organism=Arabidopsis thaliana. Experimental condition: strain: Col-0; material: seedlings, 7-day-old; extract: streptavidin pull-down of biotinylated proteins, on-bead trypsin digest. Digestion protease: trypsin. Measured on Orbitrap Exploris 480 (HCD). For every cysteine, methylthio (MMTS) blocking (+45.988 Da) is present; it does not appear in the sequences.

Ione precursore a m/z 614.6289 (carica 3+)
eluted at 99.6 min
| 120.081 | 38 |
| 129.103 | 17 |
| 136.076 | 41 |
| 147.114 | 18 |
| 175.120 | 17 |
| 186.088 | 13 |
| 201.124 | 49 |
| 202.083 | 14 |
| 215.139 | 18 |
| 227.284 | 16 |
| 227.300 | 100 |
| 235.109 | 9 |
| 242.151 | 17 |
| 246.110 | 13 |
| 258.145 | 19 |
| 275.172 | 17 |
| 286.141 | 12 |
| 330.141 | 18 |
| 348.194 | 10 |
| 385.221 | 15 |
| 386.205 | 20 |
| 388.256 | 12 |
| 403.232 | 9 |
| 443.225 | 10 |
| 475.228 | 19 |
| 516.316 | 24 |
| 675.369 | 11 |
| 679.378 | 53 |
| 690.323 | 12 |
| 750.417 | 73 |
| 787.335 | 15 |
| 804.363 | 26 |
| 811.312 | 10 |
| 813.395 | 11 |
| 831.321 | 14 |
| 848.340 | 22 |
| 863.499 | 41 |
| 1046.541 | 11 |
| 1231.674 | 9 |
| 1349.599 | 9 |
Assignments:
m/z 147.114: y1
m/z 275.172: y2
m/z 403.232: y3
m/z 516.316: y4
m/z 679.378: y5
m/z 750.417: y6
m/z 863.499: y7
m/z 202.083: b2
m/z 330.141: b3
m/z 443.225: b4
m/z 848.340: b8
m/z 129.103: y1-H2O
m/z 258.145: y2-NH3
m/z 385.221: y3-H2O
m/z 386.205: y3-NH3
m/z 831.321: b8-NH3
m/z 186.088: internal-GQ
m/z 235.109: internal-AY
m/z 242.151: internal-QL
m/z 348.194: internal-IAY
m/z 136.076: immonium Y
Leading candidate: NSQLCGQAMIAYLQQK
How sure: 99%
Formula: C77H128N22O24S3
Calculated mass: 1840.8634 Da
Error: +0.8 ppm
Bond coverage: 11 of 15
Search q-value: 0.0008
Stretches of unproven order: N1-S2, C5-A8